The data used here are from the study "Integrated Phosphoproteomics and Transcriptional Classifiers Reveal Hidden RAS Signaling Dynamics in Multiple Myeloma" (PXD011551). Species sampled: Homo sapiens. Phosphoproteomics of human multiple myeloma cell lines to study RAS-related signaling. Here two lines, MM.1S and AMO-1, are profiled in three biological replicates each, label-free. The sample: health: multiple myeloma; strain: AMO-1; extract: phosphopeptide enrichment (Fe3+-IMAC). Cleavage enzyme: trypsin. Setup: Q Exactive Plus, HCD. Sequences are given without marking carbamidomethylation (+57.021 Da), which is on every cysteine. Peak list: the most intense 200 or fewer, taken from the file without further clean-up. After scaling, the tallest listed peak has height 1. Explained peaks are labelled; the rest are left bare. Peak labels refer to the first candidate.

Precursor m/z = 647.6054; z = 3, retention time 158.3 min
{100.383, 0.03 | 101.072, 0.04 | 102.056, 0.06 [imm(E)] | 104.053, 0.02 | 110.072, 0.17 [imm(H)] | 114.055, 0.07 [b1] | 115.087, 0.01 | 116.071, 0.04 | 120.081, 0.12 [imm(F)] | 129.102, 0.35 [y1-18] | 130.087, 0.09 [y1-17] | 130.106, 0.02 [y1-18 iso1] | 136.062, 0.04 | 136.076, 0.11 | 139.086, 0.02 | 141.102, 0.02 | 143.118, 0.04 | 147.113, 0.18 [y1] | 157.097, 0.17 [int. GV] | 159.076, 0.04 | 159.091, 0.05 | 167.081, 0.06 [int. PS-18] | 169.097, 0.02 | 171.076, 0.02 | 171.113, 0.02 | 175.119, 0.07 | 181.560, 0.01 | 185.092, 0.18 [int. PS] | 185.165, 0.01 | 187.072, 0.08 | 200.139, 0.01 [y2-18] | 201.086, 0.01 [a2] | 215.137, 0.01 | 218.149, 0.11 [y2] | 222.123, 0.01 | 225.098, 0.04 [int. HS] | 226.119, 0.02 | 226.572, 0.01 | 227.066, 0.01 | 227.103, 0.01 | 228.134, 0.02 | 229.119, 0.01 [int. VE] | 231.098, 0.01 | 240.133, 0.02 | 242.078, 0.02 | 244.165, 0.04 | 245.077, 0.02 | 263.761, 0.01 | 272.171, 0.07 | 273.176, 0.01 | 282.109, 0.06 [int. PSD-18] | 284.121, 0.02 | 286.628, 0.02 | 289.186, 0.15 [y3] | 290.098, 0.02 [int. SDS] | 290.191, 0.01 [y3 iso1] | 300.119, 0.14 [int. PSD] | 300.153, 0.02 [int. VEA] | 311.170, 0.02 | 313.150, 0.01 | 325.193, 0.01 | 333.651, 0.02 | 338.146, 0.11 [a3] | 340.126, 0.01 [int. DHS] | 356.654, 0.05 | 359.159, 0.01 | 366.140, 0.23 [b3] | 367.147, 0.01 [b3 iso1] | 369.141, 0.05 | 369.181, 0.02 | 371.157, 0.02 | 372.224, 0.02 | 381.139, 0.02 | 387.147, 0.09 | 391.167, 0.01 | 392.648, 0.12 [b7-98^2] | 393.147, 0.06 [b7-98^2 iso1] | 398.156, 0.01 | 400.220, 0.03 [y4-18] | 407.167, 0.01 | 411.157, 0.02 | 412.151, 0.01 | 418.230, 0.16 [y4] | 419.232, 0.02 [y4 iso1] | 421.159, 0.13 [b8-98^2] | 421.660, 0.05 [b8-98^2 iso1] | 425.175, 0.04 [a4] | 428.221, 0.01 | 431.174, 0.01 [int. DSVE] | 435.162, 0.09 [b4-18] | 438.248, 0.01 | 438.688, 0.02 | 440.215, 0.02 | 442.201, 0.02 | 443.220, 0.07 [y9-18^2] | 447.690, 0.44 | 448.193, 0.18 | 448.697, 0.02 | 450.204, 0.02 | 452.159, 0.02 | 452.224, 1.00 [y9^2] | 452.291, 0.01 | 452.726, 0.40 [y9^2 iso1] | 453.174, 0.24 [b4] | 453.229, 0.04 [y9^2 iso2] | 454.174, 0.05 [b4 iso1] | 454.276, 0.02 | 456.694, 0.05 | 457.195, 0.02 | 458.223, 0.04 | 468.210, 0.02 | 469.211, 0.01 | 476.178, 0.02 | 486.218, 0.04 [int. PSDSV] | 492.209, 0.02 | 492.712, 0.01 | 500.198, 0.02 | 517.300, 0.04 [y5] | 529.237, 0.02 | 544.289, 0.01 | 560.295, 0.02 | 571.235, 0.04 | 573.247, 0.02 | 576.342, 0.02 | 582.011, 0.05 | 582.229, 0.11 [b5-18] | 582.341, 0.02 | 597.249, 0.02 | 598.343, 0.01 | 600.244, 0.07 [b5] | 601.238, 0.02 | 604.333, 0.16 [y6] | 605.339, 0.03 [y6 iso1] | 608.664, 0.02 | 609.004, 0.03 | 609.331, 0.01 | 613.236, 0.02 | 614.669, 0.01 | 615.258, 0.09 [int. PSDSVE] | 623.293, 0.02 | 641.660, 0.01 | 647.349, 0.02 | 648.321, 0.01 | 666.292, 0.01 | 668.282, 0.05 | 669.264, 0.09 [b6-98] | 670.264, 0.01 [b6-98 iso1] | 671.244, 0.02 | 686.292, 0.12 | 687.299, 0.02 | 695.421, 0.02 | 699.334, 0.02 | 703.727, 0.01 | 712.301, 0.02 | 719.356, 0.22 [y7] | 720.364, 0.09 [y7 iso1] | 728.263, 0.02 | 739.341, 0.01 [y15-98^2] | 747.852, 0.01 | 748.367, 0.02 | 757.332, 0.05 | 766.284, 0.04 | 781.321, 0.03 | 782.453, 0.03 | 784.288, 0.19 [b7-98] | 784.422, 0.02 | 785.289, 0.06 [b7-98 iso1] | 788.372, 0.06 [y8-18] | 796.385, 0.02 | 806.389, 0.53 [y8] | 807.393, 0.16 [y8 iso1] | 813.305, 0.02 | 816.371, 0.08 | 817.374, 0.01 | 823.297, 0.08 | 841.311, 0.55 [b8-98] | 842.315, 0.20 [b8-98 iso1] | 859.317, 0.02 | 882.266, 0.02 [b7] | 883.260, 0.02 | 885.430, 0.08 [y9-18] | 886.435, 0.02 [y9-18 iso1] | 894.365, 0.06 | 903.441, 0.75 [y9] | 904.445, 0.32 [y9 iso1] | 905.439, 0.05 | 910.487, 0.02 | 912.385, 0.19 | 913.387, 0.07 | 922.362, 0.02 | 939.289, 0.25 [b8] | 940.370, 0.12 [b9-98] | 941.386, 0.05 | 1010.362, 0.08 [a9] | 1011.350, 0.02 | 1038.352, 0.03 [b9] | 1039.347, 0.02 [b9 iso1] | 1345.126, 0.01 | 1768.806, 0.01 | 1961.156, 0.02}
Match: (+42.01)-ADHSFS(+79.97)DGVPSDSVEAAK, 98%
Molecular formula: C78H118N21O35P; Matched intensity: 69%; Source protein: Nucleosome assembly protein 1-like 4 (NAP1L4, Q99733); Residues: 2-19; Taxon: Homo sapiens